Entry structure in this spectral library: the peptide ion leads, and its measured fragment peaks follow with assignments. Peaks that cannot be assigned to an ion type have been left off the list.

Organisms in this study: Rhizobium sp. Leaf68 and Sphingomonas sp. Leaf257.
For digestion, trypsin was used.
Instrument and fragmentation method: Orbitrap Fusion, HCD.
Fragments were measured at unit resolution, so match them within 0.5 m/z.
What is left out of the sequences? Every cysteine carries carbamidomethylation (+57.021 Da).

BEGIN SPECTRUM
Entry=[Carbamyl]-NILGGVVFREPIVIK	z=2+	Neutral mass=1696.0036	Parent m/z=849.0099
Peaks
(120.1 92) imm(F),
(147.1 81) y1,
(158.0 69) b1,
(260.1 38) y2,
(271.1 100) b2,
(384.1 41) b3,
(498.2 40) b5,
(569.3 35) y5,
(597.2 28) b6,
(775.9 28) b14²⁺
END SPECTRUM
Match confidence: probable, 90%